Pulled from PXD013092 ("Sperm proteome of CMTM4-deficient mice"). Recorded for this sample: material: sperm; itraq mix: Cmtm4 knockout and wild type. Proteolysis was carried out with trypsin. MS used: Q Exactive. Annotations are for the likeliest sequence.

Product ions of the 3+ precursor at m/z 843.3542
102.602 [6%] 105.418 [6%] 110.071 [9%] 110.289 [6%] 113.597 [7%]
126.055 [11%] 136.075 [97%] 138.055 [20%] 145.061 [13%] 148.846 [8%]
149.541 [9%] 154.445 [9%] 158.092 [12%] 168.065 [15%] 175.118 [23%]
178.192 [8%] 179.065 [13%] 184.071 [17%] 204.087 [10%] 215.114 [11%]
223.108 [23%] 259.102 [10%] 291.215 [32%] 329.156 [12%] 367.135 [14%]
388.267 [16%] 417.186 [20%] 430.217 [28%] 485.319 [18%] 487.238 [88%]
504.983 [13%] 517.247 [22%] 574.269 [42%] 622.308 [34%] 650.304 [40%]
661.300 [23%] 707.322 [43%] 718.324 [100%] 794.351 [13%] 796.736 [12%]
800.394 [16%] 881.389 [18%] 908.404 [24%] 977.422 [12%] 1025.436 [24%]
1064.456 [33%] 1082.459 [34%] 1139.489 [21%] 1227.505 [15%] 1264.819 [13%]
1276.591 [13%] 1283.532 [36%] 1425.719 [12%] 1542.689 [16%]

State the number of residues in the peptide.
The peptide has 31 residues.

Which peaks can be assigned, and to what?
  175.12 y1 +R
  517.25 y7
  574.27 y8 +G
  661.30 y9 +S
  718.32 y10 +G
  881.39 y11 +Y
  1025.44 y13 +GS
  1139.49 y15 +GG
  1283.53 y17 +GS
  430.22 b5
  487.24 b6 +G
  650.30 b7 +Y
  707.32 b8 +G
  794.35 b9 +S
  908.40 b11 +GG
  1082.46 b13 +SS
  158.09 y1-NH3
  215.11 y2-NH3
  329.16 y4-NH3
  977.42 b12-H2O
  1064.46 b13-H2O
  1227.51 b14-H2O
  622.31 a7
  145.06 int(GS)
  259.10 int(GSGG)
  136.08 imm Y

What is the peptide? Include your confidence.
{"[iTRAQ4plex]-GGGGGGYGSGGSSYGSGGGSYGSGGGGGGGR": "99%"}